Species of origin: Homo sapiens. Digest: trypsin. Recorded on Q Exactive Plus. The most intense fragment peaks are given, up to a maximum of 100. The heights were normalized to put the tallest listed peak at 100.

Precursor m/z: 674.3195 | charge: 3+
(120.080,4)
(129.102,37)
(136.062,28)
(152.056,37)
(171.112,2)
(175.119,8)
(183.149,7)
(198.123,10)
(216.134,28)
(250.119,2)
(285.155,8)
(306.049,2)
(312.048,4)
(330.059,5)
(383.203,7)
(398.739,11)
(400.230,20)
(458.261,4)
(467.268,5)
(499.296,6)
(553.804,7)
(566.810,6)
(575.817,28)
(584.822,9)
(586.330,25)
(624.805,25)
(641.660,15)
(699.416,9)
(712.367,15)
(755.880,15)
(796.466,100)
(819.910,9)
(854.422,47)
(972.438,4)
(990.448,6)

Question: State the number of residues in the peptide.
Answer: It has 20 residues.

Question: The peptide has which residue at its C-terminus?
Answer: It is arginine (R).

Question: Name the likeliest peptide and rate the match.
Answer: SKS(ph)QSSGSSATHPISVPGAR (0.95)

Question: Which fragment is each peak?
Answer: y1 175.12, b2-H2O 198.12, b2 216.13, b3-H3PO4 285.16, y4-NH3 383.20, y8++ 398.74, y4 400.23, y9-H2O++ 458.26, y9++ 467.27, y5 499.30, y6 586.33, precursor-H3PO4+++ 641.66, y7 699.42, y15++ 712.37, y16++ 755.88, y8 796.47, y17++ 819.91, y18-H3PO4++ 854.42, b11-H3PO4 990.45

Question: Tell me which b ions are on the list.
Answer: b2.

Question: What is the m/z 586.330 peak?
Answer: m/z 586.330: y6, the last 6 residues (SVPGAR), charge 1+.

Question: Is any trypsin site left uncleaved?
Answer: The number of missed sites is 1: after K2.

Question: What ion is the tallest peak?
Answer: That's y8 at m/z 796.466, in other words the last 8 residues (PISVPGAR), charge 1+.